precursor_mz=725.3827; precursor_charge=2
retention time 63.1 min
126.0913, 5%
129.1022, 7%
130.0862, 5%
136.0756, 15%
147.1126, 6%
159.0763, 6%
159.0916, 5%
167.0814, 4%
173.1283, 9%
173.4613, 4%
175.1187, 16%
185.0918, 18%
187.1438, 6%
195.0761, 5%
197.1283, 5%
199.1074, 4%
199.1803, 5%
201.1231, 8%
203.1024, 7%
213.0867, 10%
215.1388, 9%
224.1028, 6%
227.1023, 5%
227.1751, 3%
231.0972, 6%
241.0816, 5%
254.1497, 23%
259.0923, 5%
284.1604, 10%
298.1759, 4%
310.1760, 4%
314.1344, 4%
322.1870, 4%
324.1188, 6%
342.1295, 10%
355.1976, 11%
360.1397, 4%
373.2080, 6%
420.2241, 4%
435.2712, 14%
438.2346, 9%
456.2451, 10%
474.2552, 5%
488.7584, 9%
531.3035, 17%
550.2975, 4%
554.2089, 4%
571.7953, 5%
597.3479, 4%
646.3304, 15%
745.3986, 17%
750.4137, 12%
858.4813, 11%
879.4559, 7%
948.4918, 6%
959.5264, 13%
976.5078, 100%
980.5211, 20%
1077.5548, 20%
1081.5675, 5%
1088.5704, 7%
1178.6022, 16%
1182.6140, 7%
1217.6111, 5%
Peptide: ASLTTPESLDLFR (99%)
Calculated mass: 1448.7511 Da
Error: -0.2 ppm
Intensity explained: 54%
Bond coverage: 10 of 12
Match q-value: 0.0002
Observed mass: 1448.751 Da
Assigned peaks: 159.0763 is b2 | 173.1283 is internal SL-CO | 175.1187 is y1 | 185.0918 is internal TT-H2O | 187.1438 is internal LT-CO | 197.1283 is internal LT-H2O | 199.1074 is internal TP | 201.1231 is internal SL | 203.1024 is internal TT | 215.1388 is internal LT | 227.1023 is internal PE | 254.1497 is b3-H2O | 314.1344 is internal PES | 322.1870 is y2 | 355.1976 is b4-H2O | 373.2080 is b4 | 435.2712 is y3 | 456.2451 is b5-H2O | 474.2552 is b5 | 488.7584 is y8(2+) | 550.2975 is y4 | 750.4137 is y6 | 879.4559 is y7 | 976.5078 is y8 | 1077.5548 is y9 | 1178.6022 is y10

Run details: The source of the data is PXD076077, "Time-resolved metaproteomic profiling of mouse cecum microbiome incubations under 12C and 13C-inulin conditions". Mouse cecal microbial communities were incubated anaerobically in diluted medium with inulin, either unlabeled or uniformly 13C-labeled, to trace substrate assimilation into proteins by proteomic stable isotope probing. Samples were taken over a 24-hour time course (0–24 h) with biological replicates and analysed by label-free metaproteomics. Cleavage enzyme: trypsin. Note that the data were acquired on Orbitrap Fusion with HCD fragmentation.